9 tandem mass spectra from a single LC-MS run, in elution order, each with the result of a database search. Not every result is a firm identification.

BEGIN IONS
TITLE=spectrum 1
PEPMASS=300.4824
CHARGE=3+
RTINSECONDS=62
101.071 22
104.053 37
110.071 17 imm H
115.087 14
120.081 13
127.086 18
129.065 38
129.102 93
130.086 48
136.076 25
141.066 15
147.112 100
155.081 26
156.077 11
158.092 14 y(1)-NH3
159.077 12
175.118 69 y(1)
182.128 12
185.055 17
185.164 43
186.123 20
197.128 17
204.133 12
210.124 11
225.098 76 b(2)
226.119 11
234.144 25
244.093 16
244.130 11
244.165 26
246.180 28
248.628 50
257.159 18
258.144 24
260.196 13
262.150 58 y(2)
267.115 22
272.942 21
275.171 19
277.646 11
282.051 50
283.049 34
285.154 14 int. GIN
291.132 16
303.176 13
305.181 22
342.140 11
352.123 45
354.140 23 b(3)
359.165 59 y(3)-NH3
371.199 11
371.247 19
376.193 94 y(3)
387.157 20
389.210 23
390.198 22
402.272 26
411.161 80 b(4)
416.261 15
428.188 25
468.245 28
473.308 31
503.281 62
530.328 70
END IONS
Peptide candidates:
- SHEGINSR | 0.98
Mods: none
Explained intensity: 26%
Backbone bonds with an ion: 6 of 7
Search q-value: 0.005
Neutral mass: 898.425 Da

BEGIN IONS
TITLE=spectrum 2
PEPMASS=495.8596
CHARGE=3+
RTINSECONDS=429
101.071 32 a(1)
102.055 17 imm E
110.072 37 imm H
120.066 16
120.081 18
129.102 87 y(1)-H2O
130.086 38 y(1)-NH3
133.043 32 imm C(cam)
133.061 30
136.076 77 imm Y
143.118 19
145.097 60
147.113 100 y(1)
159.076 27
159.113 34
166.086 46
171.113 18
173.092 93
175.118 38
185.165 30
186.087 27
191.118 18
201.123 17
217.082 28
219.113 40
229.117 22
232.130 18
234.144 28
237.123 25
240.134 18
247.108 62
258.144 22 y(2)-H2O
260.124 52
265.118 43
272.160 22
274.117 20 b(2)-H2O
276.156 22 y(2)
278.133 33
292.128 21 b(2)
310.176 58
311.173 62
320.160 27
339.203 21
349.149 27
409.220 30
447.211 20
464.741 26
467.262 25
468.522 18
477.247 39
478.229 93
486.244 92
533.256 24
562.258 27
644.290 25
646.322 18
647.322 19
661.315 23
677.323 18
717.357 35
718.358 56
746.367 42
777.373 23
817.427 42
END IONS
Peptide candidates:
- QYC(cam)EM(ox)ESHEEK | 0.90
Mods: carbamidomethylation on C3 and oxidation on M5
Explained intensity: 22%
Backbone bonds with an ion: 3 of 10
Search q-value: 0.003
Neutral mass: 1484.557 Da

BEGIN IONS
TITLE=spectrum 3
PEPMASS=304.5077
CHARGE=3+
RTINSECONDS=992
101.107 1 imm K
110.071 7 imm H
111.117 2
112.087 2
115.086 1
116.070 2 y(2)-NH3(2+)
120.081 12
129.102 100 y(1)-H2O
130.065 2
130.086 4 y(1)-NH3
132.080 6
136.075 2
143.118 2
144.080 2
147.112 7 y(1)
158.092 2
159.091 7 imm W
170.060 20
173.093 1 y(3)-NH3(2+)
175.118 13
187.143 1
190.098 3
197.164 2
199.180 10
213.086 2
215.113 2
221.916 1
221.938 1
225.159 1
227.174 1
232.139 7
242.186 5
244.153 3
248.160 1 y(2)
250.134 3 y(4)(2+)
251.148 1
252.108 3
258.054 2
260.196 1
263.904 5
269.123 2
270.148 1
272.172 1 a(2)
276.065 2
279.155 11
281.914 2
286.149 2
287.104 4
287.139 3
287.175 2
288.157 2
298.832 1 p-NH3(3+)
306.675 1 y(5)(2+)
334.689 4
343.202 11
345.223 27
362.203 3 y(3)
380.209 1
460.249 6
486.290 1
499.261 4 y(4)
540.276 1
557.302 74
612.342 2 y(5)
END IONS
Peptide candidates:
- WLLHNTK | 0.90
Mods: none
Explained intensity: 35%
Backbone bonds with an ion: 5 of 6
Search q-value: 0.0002
Neutral mass: 910.501 Da

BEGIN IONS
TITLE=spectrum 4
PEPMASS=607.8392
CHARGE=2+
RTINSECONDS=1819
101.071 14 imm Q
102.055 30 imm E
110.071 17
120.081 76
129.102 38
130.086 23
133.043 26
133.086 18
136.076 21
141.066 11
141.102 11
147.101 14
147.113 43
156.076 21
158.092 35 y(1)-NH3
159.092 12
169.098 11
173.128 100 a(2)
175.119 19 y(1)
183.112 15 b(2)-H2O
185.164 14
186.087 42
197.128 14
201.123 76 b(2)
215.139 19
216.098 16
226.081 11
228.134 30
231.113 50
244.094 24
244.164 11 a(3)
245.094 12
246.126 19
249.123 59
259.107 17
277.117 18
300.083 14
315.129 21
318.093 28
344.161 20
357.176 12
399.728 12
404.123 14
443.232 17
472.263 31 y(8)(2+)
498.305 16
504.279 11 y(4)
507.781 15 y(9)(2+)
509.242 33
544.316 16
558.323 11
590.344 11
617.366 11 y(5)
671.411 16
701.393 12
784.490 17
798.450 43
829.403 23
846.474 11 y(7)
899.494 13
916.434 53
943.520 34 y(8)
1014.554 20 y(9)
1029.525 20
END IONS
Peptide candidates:
- TVAPTQILSER | 0.99
Mods: none
Explained intensity: 28%
Backbone bonds with an ion: 6 of 10
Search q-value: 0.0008
Neutral mass: 1213.664 Da
Probable co-eluting peptide: EFLNEC(cam)LSSEDHTIK [z=3] - y(1) 147.113, b(2) 277.117, y(4) 498.305, y(7) 829.403, y(8) 916.434, y(9) 1029.525

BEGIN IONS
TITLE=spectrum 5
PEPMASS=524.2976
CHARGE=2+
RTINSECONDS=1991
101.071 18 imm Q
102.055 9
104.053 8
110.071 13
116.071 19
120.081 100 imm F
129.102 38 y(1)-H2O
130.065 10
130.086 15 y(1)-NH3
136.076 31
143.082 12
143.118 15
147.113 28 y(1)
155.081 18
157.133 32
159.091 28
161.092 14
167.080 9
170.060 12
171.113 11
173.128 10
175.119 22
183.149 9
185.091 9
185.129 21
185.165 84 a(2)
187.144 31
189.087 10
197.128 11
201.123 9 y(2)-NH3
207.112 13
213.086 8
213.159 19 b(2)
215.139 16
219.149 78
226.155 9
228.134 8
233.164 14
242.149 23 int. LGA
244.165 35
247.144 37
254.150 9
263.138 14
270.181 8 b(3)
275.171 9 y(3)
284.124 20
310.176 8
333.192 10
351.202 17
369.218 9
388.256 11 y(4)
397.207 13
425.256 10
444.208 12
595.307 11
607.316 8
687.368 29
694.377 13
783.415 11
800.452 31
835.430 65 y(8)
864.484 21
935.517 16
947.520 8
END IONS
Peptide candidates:
- LVGFQDLGAK | 0.85
- VFITDNLPK at M+1 | 0.10
Another sequence also explains some of the peaks.
Mods: none
Explained intensity: 34%
Backbone bonds with an ion: 5 of 9
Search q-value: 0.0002
Neutral mass: 1046.581 Da

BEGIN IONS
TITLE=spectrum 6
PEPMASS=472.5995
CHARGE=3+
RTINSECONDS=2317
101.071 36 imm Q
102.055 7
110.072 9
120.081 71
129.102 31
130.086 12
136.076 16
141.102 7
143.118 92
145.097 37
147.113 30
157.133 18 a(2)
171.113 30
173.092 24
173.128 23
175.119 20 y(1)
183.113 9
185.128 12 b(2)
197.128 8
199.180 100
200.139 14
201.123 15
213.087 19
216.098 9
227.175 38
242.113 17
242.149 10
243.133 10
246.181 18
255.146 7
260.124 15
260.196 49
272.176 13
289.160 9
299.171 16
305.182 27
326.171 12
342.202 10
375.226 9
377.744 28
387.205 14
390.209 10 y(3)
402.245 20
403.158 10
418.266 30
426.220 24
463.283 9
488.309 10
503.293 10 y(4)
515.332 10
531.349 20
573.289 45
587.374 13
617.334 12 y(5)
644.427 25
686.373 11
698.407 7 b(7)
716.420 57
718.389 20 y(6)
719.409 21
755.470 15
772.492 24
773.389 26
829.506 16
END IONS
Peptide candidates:
- LAVDTVVTNLQSR | 0.90
Mods: none
Explained intensity: 10%
Backbone bonds with an ion: 6 of 12
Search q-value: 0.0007
Neutral mass: 1414.777 Da
Probable co-eluting peptide: GLQLILGTK [z=2] - y(1) 147.113, b(2) 171.113, b(3) 299.171, y(3) 305.182, y(4) 418.266, y(5) 531.349, y(7) 772.492

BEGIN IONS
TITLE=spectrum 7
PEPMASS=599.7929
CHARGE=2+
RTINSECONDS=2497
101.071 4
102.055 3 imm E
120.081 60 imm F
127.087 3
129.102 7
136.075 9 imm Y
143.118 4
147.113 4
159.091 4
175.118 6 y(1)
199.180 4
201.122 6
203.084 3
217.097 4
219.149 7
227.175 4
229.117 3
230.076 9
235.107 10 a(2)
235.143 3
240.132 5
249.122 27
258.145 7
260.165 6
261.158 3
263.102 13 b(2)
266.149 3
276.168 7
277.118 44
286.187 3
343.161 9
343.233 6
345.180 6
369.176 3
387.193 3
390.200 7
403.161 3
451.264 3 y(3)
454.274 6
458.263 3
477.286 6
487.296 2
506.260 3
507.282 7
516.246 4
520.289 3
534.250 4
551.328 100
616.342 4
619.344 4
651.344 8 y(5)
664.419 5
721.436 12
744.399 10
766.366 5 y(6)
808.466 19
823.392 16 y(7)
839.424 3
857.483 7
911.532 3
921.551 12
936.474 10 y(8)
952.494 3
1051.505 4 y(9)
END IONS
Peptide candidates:
- FDLGDAEYLR | 0.99
Mods: none
Explained intensity: 26%
Backbone bonds with an ion: 7 of 9
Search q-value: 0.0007
Neutral mass: 1197.571 Da

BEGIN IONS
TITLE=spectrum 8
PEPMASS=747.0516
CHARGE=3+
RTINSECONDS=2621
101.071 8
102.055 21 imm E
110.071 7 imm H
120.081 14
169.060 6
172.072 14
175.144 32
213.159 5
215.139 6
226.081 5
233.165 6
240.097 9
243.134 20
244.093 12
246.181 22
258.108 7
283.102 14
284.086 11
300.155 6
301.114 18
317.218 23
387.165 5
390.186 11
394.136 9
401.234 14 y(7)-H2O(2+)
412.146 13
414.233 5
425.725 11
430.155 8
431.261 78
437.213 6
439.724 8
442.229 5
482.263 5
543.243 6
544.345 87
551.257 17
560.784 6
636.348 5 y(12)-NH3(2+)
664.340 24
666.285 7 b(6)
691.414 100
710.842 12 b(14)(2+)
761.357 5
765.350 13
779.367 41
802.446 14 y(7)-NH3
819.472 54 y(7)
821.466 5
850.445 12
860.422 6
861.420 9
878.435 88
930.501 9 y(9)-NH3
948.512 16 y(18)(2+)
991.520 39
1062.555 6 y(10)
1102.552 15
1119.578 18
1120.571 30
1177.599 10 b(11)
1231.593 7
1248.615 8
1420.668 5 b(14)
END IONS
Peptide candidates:
- DVEHNAADVIIDAGGTWKVTK | 0.40
- none of these | 0.60
Neutral mass: 2238.133 Da

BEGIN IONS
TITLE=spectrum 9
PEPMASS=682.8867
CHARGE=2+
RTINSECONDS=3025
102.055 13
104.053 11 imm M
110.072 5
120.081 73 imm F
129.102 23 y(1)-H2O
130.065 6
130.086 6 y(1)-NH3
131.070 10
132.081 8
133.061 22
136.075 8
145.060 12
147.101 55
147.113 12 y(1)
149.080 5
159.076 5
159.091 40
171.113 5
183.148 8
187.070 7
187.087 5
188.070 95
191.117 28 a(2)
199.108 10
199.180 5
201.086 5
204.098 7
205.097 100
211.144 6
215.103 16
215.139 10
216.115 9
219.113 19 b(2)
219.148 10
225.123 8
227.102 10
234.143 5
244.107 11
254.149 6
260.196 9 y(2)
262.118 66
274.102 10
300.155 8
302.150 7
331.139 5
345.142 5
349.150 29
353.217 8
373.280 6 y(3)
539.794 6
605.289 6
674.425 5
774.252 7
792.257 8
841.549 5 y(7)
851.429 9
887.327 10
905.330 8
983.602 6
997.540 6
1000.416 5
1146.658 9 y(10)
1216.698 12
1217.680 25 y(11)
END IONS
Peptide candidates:
- FASSMNQLLLLK | 0.99
Mods: none
Explained intensity: 23%
Backbone bonds with an ion: 6 of 11
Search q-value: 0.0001
Neutral mass: 1363.759 Da

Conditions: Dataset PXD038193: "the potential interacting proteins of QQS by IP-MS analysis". Derived from Arabidopsis thaliana. Sample details: material: anthers; time: flower stage 12-15; genotype: QQS overexpression (35S:QQS-GFP); extract: anti-GFP immunoprecipitation. The protein sample was treated with trypsin for digestion. MS/MS on LTQ, fragmentation by HCD.